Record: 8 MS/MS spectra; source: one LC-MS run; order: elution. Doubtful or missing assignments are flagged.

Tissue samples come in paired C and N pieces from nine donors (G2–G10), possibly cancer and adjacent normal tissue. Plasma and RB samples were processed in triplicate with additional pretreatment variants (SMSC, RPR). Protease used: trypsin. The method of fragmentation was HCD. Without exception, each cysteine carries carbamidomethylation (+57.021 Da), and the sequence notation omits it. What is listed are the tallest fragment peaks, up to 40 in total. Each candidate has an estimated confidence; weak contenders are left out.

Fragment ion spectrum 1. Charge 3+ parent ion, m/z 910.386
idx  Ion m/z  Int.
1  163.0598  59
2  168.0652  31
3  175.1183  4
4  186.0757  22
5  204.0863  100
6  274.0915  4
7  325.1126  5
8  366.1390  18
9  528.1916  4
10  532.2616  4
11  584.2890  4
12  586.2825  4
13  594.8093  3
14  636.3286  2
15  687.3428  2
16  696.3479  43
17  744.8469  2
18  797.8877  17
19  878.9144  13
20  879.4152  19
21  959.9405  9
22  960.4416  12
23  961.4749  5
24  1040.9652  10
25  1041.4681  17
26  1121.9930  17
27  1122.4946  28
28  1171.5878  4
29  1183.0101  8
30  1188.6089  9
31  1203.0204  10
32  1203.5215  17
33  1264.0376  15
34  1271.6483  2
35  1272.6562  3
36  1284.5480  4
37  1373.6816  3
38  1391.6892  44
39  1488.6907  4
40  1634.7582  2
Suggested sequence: LNYTLSQGHR carrying about 1541 Da of N-glycan of unsettled composition (prob. 90%)
What each peak is:
mz,ion
175.1183,y1
584.2890,y5
961.4749,y8
168.0652,ox HexNAc-2H2O
186.0757,ox HexNAc-H2O
204.0863,ox HexNAc
366.1390,ox HexHexNAc
528.1916,ox Hex2HexNAc
532.2616,Y2^3+
586.2825,Y3^3+
594.8093,Y0^2+
696.3479,Y1^2+
797.8877,Y2^2+
878.9144,Y3^2+
959.9405,Y4^2+
1040.9652,Y5^2+
1188.6089,Y0
1391.6892,Y1
879.4152,Y3^2+ isotope
960.4416,Y4^2+ isotope
1041.4681,Y5^2+ isotope

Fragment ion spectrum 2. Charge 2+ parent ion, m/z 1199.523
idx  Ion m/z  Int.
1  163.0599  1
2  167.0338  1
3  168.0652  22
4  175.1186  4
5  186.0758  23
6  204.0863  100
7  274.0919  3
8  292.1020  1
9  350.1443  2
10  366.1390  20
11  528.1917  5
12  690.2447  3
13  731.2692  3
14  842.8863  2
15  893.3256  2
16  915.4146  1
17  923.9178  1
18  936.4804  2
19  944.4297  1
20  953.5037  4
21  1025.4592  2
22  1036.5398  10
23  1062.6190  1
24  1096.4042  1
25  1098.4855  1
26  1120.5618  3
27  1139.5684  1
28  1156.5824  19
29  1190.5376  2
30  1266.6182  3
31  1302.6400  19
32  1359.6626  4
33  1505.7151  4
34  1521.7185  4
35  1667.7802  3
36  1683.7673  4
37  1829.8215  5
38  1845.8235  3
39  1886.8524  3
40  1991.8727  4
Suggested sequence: unidentified

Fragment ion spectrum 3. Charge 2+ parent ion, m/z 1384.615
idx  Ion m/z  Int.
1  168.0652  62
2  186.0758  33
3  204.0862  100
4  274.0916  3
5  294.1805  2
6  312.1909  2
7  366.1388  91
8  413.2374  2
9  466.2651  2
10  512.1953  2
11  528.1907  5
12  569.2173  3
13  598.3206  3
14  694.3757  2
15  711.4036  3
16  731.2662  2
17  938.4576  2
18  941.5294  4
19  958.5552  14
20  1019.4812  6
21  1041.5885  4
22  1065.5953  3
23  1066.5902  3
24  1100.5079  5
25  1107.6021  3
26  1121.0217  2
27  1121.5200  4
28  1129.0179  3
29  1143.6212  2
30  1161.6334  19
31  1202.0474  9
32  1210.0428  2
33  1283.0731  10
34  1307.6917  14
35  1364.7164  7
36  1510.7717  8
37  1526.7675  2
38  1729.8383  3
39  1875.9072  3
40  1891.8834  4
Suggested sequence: TPLTANITK with an N-glycan of about 1810 Da, composition not settled (prob. 90%)
What each peak is:
mz,ion
312.1909,b3
413.2374,b4
598.3206,b6
711.4036,b7
294.1805,b3-18
466.2651,b5-18
694.3757,b7-17
168.0652,ox HexNAc-2H2O
186.0758,ox HexNAc-H2O
204.0862,ox HexNAc
366.1388,ox HexHexNAc
512.1953,ox HexHexNAcFuc
528.1907,ox Hex2HexNAc
958.5552,Y0
1161.6334,Y1
1307.6917,Y1+Fuc
1364.7164,Y2
1510.7717,Y2+Fuc
1526.7675,Y3

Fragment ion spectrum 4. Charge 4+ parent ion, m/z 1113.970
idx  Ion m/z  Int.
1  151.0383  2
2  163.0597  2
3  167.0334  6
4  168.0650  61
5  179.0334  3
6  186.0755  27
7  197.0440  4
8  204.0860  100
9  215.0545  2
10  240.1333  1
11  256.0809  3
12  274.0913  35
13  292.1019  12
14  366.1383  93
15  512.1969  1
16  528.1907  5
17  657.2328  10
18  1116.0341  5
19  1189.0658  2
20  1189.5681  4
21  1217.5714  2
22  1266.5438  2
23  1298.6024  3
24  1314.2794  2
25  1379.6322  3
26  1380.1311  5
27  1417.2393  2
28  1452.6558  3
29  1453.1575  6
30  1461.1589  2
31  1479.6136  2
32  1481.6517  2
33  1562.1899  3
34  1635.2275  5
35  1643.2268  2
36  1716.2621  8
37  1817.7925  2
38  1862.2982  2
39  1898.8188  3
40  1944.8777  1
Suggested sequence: no confident match

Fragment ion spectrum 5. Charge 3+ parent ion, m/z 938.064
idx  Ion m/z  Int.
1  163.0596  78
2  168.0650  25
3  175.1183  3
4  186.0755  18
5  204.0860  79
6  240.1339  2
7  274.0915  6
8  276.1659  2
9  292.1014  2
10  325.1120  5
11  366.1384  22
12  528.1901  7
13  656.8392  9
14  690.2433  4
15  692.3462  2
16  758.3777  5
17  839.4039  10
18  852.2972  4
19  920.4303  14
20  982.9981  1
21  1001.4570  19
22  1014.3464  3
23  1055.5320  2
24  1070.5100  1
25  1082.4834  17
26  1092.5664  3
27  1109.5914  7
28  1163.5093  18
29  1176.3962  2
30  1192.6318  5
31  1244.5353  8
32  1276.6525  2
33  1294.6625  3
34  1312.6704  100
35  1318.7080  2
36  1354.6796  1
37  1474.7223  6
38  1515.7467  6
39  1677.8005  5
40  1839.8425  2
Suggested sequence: GSLSYLNVTR, glycosylated (about 1703 Da of glycan, composition uncertain) (prob. 90%)
What each peak is:
mz,ion
175.1183,y1
276.1659,y2
240.1339,b3-18
168.0650,ox HexNAc-2H2O
186.0755,ox HexNAc-H2O
204.0860,ox HexNAc
366.1384,ox HexHexNAc
528.1901,ox Hex2HexNAc
656.8392,Y1^2+
758.3777,Y2^2+
839.4039,Y3^2+
920.4303,Y4^2+
1001.4570,Y5^2+
1109.5914,Y0
1312.6704,Y1
1515.7467,Y2
1677.8005,Y3
1839.8425,Y4

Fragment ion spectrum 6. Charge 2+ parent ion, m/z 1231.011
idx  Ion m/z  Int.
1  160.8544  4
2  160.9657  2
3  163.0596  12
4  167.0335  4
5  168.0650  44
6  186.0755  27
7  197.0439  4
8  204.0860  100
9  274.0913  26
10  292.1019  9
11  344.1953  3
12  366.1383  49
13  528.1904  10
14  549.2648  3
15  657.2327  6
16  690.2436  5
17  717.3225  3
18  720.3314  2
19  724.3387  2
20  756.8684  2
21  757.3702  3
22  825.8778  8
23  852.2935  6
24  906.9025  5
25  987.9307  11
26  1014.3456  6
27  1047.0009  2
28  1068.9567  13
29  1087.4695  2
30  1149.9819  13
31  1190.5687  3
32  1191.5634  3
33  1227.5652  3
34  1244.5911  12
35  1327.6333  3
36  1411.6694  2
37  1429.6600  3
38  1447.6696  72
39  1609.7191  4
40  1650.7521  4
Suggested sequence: LTFYGNWSEK with an N-glycan of about 1216 Da, composition not settled (prob. 90%)
What each peak is:
mz,ion
549.2648,y4
720.3314,y6
344.1953,b3-18
168.0650,ox HexNAc-2H2O
186.0755,ox HexNAc-H2O
204.0860,ox HexNAc
366.1383,ox HexHexNAc
528.1904,ox Hex2HexNAc
724.3387,Y1^2+
825.8778,Y2^2+
906.9025,Y3^2+
987.9307,Y4^2+
1068.9567,Y5^2+
1244.5911,Y0
1447.6696,Y1
1650.7521,Y2

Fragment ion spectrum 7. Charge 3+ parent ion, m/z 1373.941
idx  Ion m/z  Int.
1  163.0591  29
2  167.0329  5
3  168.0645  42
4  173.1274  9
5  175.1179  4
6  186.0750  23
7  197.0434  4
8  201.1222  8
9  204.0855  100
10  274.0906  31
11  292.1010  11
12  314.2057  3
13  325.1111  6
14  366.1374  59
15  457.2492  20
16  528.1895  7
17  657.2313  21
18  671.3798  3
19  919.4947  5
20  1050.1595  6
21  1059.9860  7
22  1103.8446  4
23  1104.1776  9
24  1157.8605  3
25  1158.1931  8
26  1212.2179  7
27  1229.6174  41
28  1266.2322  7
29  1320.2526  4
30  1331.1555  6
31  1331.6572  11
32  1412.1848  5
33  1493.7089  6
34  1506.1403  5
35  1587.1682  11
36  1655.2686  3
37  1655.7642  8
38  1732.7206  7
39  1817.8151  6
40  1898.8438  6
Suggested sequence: TVLTPATNHMGNVTFTIPANR, glycosylated (about 1865 Da of glycan, composition uncertain) (prob. 90%)
What each peak is:
mz,ion
175.1179,y1
457.2492,y4
671.3798,y6
919.4947,y8
201.1222,b2
314.2057,b3
173.1274,a2
168.0645,ox HexNAc-2H2O
186.0750,ox HexNAc-H2O
204.0855,ox HexNAc
366.1374,ox HexHexNAc
528.1895,ox Hex2HexNAc
1229.6174,Y1^2+
1331.1555,Y2^2+
1412.1848,Y3^2+
1331.6572,Y2^2+ isotope

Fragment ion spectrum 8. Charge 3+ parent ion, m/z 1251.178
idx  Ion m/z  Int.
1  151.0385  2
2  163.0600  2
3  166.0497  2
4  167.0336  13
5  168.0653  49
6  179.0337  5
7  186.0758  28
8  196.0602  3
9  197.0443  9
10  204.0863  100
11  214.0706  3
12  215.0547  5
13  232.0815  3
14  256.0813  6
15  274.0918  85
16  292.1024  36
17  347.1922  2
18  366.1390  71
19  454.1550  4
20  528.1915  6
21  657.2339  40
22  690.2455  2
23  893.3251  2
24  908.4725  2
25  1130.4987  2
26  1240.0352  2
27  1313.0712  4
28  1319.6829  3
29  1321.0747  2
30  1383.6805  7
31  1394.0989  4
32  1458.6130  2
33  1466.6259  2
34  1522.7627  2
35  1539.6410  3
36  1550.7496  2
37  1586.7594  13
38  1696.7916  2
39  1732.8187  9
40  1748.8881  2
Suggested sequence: no reliable match